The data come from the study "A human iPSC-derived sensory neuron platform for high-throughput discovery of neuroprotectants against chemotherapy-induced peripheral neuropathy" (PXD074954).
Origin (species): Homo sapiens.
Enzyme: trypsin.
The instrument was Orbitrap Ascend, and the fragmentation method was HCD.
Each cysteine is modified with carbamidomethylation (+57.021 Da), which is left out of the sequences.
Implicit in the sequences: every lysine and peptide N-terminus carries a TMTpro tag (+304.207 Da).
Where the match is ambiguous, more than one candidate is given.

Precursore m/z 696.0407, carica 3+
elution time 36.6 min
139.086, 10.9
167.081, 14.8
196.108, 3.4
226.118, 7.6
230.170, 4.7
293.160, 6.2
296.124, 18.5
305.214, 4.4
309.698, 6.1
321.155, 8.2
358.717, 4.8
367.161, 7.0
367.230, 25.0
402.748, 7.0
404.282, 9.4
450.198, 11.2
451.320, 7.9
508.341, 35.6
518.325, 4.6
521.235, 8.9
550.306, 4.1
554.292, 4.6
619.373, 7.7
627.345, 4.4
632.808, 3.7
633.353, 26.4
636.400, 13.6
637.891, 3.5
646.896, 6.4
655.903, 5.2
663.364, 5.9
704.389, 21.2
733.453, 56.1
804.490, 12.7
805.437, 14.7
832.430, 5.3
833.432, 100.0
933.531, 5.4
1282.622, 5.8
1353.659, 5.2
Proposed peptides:
1) VNDAEPGS(-h2o)PEAPQGK, probability 85%
2) anything else, probability 15%
Error: +0.7 ppm | Explained intensity: 89% | Backbone bonds with an ion: 12 of 14 | From protein: ATP-dependent RNA helicase DDX51 (DDX51, Q8N8A6) | Residues: 76-90 | Protein's organism: Homo sapiens | Observed mass: 2085.100 Da | Order not fixed by the main ion series: P6-G7, S8-P9
Fragment annotation: b(5) at 833.432 | y(4) at 733.453 | y(2) at 508.341 | b(3) at 633.353 | y(4)(2+) at 367.230 | b(4) at 704.389 | S(-h2o)PE internal at 296.124 | S(-h2o)P internal at 167.081 | a(5) at 805.437 | y(3) at 636.400 | y(5) at 804.490 | PGS(-h2o)PE internal at 450.198 | S(-h2o)P-28 internal at 139.086 | b(1) at 404.282 | PGS(-h2o)PEA internal at 521.235 | PGS(-h2o)P internal at 321.155 | y(1) at 451.320 | y(3)-17 at 619.373 | PQ internal at 226.118 | S(-h2o)PEA internal at 367.161 | y(5)(2+) at 402.748 | b(10) at 1282.622 | y(6) at 933.531 | b(11) at 1353.659 | y(4)-17(2+) at 358.717 | b(2) at 518.325 | y(10)(2+) at 627.345 | tag ion at 305.214 | y(8)(2+) at 550.306